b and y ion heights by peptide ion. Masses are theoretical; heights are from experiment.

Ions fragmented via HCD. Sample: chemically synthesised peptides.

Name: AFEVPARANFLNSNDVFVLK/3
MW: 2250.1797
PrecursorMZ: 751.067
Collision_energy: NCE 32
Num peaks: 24
147.113 133 y1
219.113 890 b2
260.197 254 y2
348.155 665 b3
359.265 123 y3
447.224 62 b4
461.256 15 y8^2
478.751 8 b9^2
506.334 141 y4
605.402 103 y5
720.429 36 y6
771.415 44 b7
834.472 46 y7
854.462 26 y15^2
902.989 999 y16^2
921.504 100 y8
952.523 200 y17^2
956.495 73 b9
1017.044 255 y18^2
1035.547 165 y9
1090.579 7 y19^2
1103.563 78 b10
1148.631 22 y10
1216.647 18 b11

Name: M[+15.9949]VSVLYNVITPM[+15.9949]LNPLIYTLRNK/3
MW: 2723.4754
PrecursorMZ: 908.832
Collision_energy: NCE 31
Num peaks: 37
147.113 20 y1
247.111 999 b2
261.156 43 y2
334.143 447 b3
417.257 75 y3
433.212 212 b4
454.272 36 y7^2
530.341 70 y4
546.296 256 b5
559.340 135 y9^2
616.362 37 y10^2
631.389 161 y5
672.904 28 y11^2
709.359 55 b6
746.421 23 y12^2
794.452 455 y6
794.948 881 y13^2
823.402 96 b7
845.471 380 y14^2
902.013 257 y15^2
907.536 181 y7
922.470 154 b8
951.548 113 y16^2
1008.569 197 y17^2
1020.620 45 y8
1035.554 29 b9
1090.101 259 y18^2
1117.673 556 y9
1136.602 38 b10
1146.643 170 y19^2
1196.177 46 y20^2
1231.716 214 y10
1239.693 150 y21^2
1344.800 80 y11
1588.888 405 y13
1689.936 150 y14
1803.020 53 y15

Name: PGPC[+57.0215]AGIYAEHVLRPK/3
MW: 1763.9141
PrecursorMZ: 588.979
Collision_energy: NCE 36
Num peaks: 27
147.113 122 y1
155.081 473 b2
244.166 305 y2
375.243 346 y6^2
400.267 202 y3
412.165 174 b4
483.202 147 b5
513.351 820 y4
540.224 244 b6
556.814 402 y9^2
577.258 70 b11^2
612.419 999 y5
641.867 317 y11^2
653.308 584 b7
677.385 414 y12^2
749.478 930 y6
757.401 446 y13^2
805.927 223 y14^2
816.371 200 b8
834.438 227 y15^2
878.521 370 y7
887.408 58 b9
949.558 555 y8
1016.451 187 b10
1112.621 590 y9
1282.727 281 y11
1353.764 129 y12

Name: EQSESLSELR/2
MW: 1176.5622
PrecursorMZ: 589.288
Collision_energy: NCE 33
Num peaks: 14
175.119 149 y1
258.108 178 b2
288.203 301 y2
345.140 29 b3
417.246 140 y3
460.738 7 y8^2
474.183 6 b4
504.278 718 y4
524.767 3 y9^2
617.362 382 y5
704.394 960 y6
833.436 273 y7
920.468 999 y8
1048.527 6 y9